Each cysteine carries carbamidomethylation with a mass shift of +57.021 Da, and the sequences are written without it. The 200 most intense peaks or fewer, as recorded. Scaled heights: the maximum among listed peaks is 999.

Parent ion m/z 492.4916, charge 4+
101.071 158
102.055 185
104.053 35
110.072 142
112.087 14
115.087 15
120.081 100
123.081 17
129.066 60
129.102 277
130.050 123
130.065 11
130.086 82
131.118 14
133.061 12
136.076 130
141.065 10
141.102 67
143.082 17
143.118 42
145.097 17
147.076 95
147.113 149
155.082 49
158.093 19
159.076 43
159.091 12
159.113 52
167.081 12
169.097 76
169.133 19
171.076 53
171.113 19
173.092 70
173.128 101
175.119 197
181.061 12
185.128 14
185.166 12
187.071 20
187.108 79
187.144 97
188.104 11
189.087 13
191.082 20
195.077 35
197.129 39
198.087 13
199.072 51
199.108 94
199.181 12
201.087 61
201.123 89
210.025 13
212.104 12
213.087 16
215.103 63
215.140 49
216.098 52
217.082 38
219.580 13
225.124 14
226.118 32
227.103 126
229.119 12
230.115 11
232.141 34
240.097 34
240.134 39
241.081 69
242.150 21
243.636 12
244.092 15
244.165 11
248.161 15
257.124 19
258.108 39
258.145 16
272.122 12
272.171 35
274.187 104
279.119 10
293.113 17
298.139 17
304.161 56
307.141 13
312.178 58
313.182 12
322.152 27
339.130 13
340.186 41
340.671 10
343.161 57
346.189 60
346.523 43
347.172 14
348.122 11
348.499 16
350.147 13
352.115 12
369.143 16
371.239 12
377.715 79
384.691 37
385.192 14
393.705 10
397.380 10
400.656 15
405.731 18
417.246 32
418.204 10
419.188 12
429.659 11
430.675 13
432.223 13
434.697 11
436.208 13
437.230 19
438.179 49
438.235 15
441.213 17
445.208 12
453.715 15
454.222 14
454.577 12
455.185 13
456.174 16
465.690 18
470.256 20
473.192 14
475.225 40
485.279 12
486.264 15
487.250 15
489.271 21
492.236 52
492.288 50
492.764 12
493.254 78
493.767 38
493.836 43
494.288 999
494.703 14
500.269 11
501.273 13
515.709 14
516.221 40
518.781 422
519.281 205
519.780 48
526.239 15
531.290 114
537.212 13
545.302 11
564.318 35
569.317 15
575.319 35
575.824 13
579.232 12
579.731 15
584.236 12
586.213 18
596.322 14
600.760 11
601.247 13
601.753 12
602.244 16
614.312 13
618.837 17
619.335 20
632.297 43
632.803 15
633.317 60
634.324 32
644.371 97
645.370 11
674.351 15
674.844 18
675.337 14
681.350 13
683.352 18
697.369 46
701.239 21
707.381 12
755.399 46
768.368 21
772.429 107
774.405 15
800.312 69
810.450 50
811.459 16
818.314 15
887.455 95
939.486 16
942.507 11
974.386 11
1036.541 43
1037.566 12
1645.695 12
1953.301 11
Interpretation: NTN(+0.98)AAEESLPEIQKEHR
Chance of being right: 60%
Other contenders: N(+0.98)TNAAEESLPEIQKEHR (prob. 35%)
Localization is not certain.
Taxon: Homo sapiens | Observed mass: 1965.937 Da
Fragment ions (top candidate): 175.119 -> y1, 312.178 -> y2, 441.213 -> y3, 569.317 -> y4, 697.369 -> y5, 810.450 -> y6, 405.731 -> y6++, 939.486 -> y7, 470.256 -> y7++, 1036.541 -> y8, 518.781 -> y8++, 346.189 -> y8+++, 575.319 -> y9++, 618.837 -> y10++, 683.352 -> y11++, 216.098 -> b2, 473.192 -> b5, 602.244 -> b6, 818.314 -> b8, 158.093 -> y1-NH3, 212.104 -> y3-H2O++, 340.186 -> y5-H2O++, 340.671 -> y5-NH3++, 674.351 -> y11-H2O++, 674.844 -> y11-NH3++, 774.405 -> y13-H2O++, 198.087 -> b2-H2O, 199.072 -> b2-NH3, 455.185 -> b5-H2O, 456.174 -> b5-NH3, 584.236 -> b6-H2O, 800.312 -> b8-H2O, 188.104 -> a2, 258.108 -> int(N(+0.98)AA), 272.122 -> int(AAE), 101.071 -> Q immonium, 102.055 -> E immonium, 110.072 -> H immonium, 112.087 -> R-NH3 immonium, 313.182 -> y2 isotope, 346.523 -> y8+++ isotope, 519.281 -> y8++ isotope, 519.780 -> y8++ 2nd isotope, 575.824 -> y9++ isotope, 619.335 -> y10++ isotope, 811.459 -> y6 isotope

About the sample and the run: The sample was taken from Homo sapiens. Conditions of this sample: strain: primary erythroid progenitor (CFU-E) cells; material: whole cell lysate; clinical group: healthy donor; treatment: unstimulated, growth factor deprived; method: label-free LC-MS/MS, Q Exactive. Protease: trypsin. Frag. method: HCD.